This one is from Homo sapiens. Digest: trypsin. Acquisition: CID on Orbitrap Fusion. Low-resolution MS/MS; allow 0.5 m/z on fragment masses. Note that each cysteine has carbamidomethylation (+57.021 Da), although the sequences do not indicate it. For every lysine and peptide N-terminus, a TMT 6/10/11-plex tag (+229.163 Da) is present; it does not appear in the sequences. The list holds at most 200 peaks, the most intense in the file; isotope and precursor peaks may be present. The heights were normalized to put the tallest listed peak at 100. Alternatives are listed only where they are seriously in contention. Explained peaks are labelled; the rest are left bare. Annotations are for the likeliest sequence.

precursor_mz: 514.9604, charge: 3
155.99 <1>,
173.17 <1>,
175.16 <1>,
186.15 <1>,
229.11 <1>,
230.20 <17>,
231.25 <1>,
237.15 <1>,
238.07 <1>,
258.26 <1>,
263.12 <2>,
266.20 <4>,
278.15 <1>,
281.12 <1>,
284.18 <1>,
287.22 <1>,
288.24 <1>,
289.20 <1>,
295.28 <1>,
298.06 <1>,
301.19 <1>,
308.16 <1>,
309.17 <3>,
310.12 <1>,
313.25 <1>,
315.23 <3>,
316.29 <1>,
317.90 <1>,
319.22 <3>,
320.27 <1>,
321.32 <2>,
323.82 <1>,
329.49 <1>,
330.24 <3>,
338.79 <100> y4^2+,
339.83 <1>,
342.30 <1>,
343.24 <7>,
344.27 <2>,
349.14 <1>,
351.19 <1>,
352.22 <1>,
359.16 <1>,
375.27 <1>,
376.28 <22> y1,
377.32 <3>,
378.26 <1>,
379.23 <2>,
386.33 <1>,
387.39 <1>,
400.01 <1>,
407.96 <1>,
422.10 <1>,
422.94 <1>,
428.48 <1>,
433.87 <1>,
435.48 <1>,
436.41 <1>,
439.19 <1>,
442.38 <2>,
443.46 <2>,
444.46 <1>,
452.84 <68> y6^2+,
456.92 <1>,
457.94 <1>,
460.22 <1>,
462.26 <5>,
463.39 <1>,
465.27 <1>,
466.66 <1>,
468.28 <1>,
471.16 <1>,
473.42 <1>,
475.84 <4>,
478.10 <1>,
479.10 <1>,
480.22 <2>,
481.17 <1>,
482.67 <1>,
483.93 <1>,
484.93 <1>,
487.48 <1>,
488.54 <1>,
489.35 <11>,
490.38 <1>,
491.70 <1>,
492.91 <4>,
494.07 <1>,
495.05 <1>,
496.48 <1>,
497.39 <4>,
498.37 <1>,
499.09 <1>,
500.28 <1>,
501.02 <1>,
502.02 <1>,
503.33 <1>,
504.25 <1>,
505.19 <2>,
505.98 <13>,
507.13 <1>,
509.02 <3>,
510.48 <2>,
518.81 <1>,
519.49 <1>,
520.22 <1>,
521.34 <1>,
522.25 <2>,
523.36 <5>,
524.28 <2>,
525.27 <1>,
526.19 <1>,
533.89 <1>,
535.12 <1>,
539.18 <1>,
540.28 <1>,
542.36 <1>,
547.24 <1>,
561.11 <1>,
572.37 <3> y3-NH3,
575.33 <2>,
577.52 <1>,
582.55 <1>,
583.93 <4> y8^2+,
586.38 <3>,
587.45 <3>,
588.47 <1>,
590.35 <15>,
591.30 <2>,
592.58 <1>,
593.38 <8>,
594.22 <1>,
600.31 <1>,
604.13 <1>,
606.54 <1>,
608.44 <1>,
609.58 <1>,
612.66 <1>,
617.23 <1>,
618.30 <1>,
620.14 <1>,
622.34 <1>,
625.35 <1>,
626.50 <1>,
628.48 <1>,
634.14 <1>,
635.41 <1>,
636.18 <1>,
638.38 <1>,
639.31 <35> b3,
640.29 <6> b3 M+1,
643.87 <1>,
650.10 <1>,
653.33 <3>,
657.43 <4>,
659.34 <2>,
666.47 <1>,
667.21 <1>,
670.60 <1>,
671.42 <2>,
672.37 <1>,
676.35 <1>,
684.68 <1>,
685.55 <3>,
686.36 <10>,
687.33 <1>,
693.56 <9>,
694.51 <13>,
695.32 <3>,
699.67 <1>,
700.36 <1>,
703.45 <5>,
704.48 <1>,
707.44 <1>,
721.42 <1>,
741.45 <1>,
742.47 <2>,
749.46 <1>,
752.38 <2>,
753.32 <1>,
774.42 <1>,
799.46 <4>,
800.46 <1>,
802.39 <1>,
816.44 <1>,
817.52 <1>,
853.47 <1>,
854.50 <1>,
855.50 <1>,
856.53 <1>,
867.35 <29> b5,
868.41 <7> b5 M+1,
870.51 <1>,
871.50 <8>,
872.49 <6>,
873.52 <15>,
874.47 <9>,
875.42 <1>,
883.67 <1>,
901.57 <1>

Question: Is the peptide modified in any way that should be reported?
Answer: No, there is none to report.

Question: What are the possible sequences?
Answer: FFDIDSGRK
P(correct): 0.99

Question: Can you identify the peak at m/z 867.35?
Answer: That's b5 at m/z 867.35, in other words the first 5 residues (FFDID), charge 1+.

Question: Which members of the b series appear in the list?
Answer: b3 and b5.